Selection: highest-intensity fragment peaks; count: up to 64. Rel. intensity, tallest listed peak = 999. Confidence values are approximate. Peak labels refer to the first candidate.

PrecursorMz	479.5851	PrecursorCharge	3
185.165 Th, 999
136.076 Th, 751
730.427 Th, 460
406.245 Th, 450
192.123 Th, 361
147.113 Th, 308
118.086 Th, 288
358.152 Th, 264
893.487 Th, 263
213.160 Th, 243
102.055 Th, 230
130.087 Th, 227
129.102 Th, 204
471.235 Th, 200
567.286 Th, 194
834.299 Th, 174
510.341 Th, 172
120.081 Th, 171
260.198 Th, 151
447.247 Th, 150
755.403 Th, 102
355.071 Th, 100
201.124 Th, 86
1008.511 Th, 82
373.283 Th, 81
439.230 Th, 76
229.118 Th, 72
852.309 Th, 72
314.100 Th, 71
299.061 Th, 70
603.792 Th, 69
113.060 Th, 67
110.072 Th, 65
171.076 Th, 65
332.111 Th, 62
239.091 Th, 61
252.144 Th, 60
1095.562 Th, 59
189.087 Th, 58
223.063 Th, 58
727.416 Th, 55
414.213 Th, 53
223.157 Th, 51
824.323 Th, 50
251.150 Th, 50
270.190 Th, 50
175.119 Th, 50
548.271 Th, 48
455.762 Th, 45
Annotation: 147.113 is y1; 260.198 is y2; 373.283 is y3; 510.341 is y4; 730.427 is y6; 893.487 is y7; 447.247 is y7++; 1008.511 is y8; 1095.562 is y9; 548.271 is y9++; 213.160 is b2; 129.102 is y1-H2O; 130.087 is y1-NH3; 603.792 is y10-H2O++; 185.165 is a2; 201.124 is int(VE-CO); 223.157 is int(HI-CO); 229.118 is int(VE); 251.150 is int(HI); 314.100 is int(ESD-H2O); 332.111 is int(ESD); 358.152 is int(GYH); 414.213 is int(YHI); 471.235 is int(GYHI); 102.055 is imm(E); 110.072 is imm(H); 136.076 is imm(Y)
Sequence: LVESDYGYHIIK, probability 0.99
Elemental formula: C67H101N15O20; Intensity explained: 67%; Protein match: peptidylprolyl isomerase (prsA, Q185D5); Measured neutral mass: 1435.733 Da; Stretches of unproven order: L1-V2, G7-Y8

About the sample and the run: Organism of origin: Clostridioides difficile 630. The sample: strain: 630Δerm; genotype: wild type; material: cells; medium: brain heart infusion; treatment: none (control, before nisin); time: 0 min; extract: membrane fraction; method: Q Exactive, top10 DDA. The protease used was trypsin. The experiment used HCD for fragmentation.